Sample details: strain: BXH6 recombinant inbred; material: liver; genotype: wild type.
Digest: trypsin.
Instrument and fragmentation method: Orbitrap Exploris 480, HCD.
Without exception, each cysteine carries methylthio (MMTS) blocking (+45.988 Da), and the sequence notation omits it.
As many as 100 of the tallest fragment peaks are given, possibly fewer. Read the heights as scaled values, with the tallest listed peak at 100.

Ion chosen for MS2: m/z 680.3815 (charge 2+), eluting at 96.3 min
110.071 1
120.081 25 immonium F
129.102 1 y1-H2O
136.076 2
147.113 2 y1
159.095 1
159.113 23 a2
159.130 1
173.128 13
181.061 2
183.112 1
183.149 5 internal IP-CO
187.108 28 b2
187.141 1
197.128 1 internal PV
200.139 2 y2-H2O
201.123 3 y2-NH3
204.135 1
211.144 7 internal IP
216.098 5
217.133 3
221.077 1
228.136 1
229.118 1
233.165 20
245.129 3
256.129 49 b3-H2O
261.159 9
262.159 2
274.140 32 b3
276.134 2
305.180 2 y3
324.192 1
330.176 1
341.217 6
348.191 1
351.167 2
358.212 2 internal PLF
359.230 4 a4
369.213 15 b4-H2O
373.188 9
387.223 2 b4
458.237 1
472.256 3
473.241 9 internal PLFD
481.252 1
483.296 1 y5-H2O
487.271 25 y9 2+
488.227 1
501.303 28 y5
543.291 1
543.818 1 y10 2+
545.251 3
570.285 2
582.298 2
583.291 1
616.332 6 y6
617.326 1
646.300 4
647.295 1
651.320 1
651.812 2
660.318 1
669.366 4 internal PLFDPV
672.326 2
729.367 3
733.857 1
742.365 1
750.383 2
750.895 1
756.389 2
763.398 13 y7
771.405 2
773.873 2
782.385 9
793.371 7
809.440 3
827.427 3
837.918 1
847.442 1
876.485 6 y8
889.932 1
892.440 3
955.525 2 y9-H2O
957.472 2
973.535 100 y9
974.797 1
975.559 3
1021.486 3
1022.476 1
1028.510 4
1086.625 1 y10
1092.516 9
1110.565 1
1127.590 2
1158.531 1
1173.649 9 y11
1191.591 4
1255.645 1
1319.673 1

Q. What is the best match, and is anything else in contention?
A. SVSIPLFDPVSAK - confident
Further peaks fit a co-eluting peptide: FLSQPFQVAEVFTGHM(ox)GK/3 at m/z 680.34, with 204.135 (y2); 261.159 (b2); 348.191 (b3); 351.167 (y3); 488.227 (y4); 545.251 (y5); 646.300 (y6); 793.371 (y7); 892.440 (y8); 1092.516 (y10); 1191.591 (y11)